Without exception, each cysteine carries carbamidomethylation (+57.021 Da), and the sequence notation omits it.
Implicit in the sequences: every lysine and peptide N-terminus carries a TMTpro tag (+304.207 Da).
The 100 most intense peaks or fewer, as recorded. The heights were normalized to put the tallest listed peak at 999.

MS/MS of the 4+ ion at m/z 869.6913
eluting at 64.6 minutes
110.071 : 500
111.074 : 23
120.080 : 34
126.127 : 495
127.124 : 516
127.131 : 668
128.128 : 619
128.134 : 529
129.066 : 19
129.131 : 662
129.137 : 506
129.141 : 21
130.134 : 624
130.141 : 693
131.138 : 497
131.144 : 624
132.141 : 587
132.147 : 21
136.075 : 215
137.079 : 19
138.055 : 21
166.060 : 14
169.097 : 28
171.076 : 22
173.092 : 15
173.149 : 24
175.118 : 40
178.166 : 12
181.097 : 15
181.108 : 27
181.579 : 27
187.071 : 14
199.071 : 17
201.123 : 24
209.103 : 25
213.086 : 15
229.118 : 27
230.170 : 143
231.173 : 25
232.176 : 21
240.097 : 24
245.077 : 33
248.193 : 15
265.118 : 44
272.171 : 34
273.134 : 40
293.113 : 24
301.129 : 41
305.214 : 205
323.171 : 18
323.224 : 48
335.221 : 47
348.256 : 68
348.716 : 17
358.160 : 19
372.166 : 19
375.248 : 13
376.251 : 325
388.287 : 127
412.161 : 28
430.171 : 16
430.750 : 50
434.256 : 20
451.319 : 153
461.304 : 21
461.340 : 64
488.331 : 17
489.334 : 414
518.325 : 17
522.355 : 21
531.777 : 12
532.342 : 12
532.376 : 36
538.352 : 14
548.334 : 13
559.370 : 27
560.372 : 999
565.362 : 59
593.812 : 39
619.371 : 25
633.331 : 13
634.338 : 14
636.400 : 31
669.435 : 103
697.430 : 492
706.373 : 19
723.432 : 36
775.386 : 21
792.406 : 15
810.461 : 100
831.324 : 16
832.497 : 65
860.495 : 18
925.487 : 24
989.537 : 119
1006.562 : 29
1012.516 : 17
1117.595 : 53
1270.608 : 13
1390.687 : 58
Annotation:
* 451.319 = y1
* 565.362 = y2
* 636.400 = y3
* 723.432 = y4
* 810.461 = y5
* 925.487 = y6
* 1012.516 = y7
* 1270.608 = y9
* 376.251 = b1
* 489.334 = b2
* 560.372 = b3
* 697.430 = b4
* 860.495 = b5
* 430.750 = b5++
* 989.537 = b6
* 1117.595 = b7
* 1390.687 = b10
* 548.334 = y2-NH3
* 619.371 = y3-NH3
* 593.812 = b8-H2O++
* 348.256 = a1
* 461.340 = a2
* 532.376 = a3
* 669.435 = a4
* 832.497 = a5
* 181.108 = int AH-CO
* 187.071 = int AD
* 209.103 = int AH
* 265.118 = int YE-CO
* 273.134 = int HY-CO
* 293.113 = int YE
* 301.129 = int HY
* 372.166 = int AHY
* 412.161 = int HYE-H2O
* 430.171 = int HYE
* 110.071 = imm H
* 136.075 = imm Y
* 305.214 = tag ion
* 126.127 = tag reporter
* 127.124 = tag reporter
* 127.131 = tag reporter
* 128.128 = tag reporter
* 128.134 = tag reporter
* 129.131 = tag reporter
* 129.137 = tag reporter
* 129.141 = tag reporter
* 130.134 = tag reporter
* 130.141 = tag reporter
* 131.138 = tag reporter
* 131.144 = tag reporter
* 132.141 = tag reporter
* 132.147 = tag reporter
* 111.074 = imm H M+1
* 137.079 = imm Y M+1
What it could be:
1) AIAHYEQSADYYKGEESN[+0.9840]SSANK, 99%
Modifications: deamidation on N18; Molecular formula: C133[13C]21H234N32[15N]6O52; Calculated monoisotopic mass: 3474.7361 Da; Explained intensity: 90%; Bond coverage: 16 of 22; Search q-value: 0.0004; Precursor neutral mass: 3474.736 Da; Residues the ladder does not order: S8-D10, Y11-G14

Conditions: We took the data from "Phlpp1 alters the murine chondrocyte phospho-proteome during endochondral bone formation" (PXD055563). The sample was prepared from Mus musculus. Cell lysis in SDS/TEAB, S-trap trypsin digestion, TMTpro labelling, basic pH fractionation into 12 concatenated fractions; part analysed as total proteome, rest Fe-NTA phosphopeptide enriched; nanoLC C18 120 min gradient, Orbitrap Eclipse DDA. Sample details: material: chondrocytes; extract: total protein (unenriched); fraction: 10. Proteolytic enzyme: trypsin.